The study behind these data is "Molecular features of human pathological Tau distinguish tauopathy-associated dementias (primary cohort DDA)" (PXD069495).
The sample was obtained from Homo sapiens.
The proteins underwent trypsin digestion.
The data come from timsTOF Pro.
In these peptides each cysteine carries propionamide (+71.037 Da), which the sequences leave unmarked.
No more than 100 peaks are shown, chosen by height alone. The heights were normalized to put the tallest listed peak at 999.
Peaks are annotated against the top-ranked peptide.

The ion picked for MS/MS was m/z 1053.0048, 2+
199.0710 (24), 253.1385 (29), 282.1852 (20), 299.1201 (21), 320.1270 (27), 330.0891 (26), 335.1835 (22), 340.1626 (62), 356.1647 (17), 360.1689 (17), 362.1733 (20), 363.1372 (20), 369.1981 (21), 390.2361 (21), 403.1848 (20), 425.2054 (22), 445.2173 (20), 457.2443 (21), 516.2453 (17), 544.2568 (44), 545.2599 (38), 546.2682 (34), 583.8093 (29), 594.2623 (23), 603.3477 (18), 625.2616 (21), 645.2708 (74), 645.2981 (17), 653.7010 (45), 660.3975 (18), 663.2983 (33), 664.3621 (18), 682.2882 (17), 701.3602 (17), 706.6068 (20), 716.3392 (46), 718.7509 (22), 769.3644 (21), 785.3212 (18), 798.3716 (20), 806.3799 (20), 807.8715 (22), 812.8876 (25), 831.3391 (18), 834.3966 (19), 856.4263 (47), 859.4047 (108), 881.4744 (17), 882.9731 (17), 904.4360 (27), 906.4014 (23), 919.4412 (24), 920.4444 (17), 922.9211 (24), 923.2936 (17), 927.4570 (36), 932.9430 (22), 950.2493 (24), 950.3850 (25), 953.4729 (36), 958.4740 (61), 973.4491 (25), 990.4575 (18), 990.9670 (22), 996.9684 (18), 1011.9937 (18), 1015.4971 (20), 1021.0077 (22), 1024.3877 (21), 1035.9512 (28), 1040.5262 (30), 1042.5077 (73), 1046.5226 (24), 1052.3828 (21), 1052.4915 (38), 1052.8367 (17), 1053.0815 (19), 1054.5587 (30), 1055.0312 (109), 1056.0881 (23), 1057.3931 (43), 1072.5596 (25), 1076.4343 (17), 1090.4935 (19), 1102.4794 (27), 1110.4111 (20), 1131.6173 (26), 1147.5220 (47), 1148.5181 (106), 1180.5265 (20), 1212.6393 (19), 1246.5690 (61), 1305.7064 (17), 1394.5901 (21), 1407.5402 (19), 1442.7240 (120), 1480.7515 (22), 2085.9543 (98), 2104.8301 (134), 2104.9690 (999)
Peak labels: 340.1626 -> y3, 544.2568 -> y5, 645.2981 -> y6, 716.3392 -> y7, 1090.4935 -> y10, 1147.5220 -> y11, 1442.7240 -> y14, 859.4047 -> b7, 958.4740 -> b8, 1015.4971 -> b9, 645.2708 -> b5-H2O
Peptide matches:
* IWDM[+15.9949]TPVVGCSLATGFSPH 0.90
Chemical formula: C94H141N23O28S2; Theoretical neutral mass: 2103.9758 Da; Precursor mass error: +9.1 ppm; Intensity explained: 15%; Cleavages seen: 8 of 18; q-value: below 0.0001; Protein match: WD repeat and FYVE domain-containing protein 1 (WDFY1, Q8IWB7); Order not fixed by the main ion series: I1-T5, P6-V7, C10-L12, G15-F16, S17-H19